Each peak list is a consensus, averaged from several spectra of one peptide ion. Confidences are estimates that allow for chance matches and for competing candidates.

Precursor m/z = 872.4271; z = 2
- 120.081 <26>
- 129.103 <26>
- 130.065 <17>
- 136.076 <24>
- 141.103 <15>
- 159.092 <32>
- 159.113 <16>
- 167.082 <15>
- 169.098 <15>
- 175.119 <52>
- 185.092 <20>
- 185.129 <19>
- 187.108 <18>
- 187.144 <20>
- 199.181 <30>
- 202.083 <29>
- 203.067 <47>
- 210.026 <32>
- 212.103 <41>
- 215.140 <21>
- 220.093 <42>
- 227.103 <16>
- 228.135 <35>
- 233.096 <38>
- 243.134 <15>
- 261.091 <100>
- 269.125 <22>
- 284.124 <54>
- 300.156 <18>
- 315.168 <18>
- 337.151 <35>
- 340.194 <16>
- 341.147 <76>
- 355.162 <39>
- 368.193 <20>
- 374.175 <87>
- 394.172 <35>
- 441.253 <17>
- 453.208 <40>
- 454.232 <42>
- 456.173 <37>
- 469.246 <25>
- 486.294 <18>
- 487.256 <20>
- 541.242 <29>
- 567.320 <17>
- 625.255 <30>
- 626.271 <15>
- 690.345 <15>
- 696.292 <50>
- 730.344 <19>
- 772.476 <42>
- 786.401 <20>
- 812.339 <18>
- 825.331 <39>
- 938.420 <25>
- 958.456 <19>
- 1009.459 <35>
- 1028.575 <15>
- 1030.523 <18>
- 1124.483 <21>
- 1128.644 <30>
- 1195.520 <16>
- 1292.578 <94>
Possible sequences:
1. EMLIADGIDPNELLNS	highly likely, 90%
Calculated monoisotopic mass: 1742.8397 Da
Matched intensity: 34%
Bond coverage: 6 of 15
Organism: Escherichia coli
Assigned peaks: y(2)-18 202.083 | y(2)-17 203.067 | y(2) 220.093 | a(2) 233.096 | b(2) 261.091 | internal IAD 300.156 | y(3)-18 315.168 | internal PNE 341.147 | b(3) 374.175 | internal PNEL 454.232 | internal DPNE 456.173 | b(4)-18 469.246 | b(4) 487.256 | internal PNELL 567.320 | b(7) 730.344 | y(7) 786.401 | b(9) 958.456

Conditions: Origin (species): Escherichia coli. The technique used to fragment the peptides was HCD.